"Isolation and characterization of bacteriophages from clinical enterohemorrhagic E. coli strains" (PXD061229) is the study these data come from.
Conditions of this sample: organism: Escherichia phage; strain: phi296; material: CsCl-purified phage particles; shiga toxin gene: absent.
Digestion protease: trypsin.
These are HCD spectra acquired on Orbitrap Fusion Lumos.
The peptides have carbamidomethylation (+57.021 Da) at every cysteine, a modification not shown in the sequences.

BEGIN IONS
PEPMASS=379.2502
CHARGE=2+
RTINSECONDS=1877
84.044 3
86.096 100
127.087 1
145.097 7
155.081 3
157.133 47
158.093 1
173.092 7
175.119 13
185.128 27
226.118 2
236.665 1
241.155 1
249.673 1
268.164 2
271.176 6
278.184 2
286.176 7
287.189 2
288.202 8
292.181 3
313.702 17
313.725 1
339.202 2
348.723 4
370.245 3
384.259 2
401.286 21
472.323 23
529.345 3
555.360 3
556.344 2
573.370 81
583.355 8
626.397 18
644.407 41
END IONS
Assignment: LATAILR, probability 0.99
Modifications: none
Error: +0.1 ppm
Bonds covered: 6 of 6
Order taken from the database: none
Peak assignments:
| m/z | ion |
|---|---|
| 86.10 | immonium L/I |
| 145.10 | internal-AT-CO |
| 155.08 | internal-AT-H2O |
| 157.13 | a2 |
| 158.09 | y1-NH3 |
| 173.09 | internal-AT |
| 175.12 | y1 |
| 185.13 | b2 |
| 236.67 | y4++ |
| 268.16 | b3-H2O |
| 271.18 | y2-NH3 |
| 278.18 | y5-H2O++ |
| 286.18 | b3 |
| 287.19 | y5++ |
| 288.20 | y2 |
| 313.70 | y6-H2O++ |
| 339.20 | b4-H2O |
| 370.25 | precursor-H2O++ |
| 384.26 | y3-NH3 |
| 401.29 | y3 |
| 472.32 | y4 |
| 555.36 | y5-H2O |
| 556.34 | y5-NH3 |
| 573.37 | y5 |
| 626.40 | y6-H2O |
| 644.41 | y6 |